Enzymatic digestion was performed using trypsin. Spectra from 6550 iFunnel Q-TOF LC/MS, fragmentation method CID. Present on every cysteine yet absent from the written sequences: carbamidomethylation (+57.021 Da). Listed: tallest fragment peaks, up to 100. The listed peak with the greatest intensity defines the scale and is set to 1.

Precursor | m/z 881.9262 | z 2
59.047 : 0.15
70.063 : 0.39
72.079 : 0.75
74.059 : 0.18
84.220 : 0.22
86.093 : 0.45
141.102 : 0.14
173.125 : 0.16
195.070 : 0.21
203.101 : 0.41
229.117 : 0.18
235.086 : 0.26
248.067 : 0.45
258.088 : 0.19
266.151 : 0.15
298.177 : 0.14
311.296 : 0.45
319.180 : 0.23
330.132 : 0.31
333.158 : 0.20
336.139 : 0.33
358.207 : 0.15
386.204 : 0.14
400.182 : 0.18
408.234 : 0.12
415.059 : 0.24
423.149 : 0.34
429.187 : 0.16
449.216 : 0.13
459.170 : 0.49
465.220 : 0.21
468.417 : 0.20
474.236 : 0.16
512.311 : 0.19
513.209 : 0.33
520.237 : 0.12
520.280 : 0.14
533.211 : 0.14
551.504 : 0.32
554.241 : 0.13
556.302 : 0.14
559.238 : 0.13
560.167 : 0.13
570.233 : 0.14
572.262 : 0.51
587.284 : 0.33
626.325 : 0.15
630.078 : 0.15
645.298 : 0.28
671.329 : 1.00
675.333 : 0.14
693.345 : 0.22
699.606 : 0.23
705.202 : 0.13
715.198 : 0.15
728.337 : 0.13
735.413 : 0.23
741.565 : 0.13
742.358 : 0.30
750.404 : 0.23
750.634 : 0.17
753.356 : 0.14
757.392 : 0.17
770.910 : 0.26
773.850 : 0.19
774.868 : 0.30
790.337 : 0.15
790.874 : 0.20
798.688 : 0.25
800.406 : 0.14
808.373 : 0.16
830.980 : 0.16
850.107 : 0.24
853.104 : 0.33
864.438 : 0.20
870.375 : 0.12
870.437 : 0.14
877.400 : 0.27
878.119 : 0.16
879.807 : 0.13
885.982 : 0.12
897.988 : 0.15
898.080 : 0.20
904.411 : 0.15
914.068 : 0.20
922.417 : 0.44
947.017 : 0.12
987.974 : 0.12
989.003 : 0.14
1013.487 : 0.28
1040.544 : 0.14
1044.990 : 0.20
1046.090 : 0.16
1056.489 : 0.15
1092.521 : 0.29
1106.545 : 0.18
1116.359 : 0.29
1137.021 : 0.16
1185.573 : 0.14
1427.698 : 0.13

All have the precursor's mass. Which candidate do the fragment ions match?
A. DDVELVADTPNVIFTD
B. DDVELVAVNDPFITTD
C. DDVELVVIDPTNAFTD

B, i.e. DDVELVAVNDPFITTD.

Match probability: 0.99
Fragment annotation:
m/z 70.063: immonium P
m/z 72.079: immonium V
m/z 74.059: immonium T
m/z 330.132: b3
m/z 336.139: y3
m/z 400.182: int(AVND)
m/z 449.216: y4
m/z 459.170: b4
m/z 554.241: b5-H2O
m/z 572.262: b5
m/z 671.329: b6
m/z 675.333: y6-H2O
m/z 693.345: y6
m/z 742.358: b7
m/z 808.373: y7
m/z 904.411: y8-H2O
m/z 922.417: y8
m/z 1092.521: y10
m/z 1427.698: b13